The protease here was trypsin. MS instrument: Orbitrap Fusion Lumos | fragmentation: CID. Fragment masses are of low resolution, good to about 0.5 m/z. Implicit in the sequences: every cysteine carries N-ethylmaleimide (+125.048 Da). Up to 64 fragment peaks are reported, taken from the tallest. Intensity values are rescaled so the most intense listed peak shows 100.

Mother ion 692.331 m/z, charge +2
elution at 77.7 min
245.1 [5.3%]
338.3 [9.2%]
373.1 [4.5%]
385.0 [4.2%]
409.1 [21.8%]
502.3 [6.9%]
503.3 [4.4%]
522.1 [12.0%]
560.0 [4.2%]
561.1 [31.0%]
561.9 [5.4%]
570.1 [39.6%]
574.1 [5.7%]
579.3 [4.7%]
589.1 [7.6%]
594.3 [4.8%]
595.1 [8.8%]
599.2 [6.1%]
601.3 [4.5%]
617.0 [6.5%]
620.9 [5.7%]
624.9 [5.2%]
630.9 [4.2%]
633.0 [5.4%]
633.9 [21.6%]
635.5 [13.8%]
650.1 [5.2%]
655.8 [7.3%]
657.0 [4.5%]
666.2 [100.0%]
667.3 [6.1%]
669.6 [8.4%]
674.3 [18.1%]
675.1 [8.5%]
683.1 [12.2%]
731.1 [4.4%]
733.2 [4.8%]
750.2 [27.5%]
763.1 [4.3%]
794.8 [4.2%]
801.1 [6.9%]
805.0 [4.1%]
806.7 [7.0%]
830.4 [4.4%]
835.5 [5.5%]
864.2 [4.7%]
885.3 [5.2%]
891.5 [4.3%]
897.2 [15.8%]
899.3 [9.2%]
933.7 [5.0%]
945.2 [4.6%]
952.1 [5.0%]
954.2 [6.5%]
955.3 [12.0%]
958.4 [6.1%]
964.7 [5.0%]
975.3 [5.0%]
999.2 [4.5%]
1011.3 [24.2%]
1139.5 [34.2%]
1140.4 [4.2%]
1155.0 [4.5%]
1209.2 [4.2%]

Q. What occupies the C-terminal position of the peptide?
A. R (arginine).

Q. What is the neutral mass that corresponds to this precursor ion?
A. Using (m/z − 1.00728) × 2, the mass is 1382.647 Da.

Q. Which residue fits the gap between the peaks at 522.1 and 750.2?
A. gap=228.1; residue=cysteine (C) with N-ethylmaleimide; residue mass=228.1

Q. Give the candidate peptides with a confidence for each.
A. LMQNFCIAYR - confident

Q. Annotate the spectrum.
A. {"b2": 245.1, "y2": 338.3, "b3": 373.1, "y3": 409.1, "y4": 522.1, "y8 2+": 570.1, "prec-H2O 2+": 683.1, "y5-NH3": 733.2, "y5": 750.2, "y6": 897.2, "b7-NH3": 958.4, "b7": 975.3, "y7": 1011.3, "y8": 1139.5, "y8 M+1": 1140.4}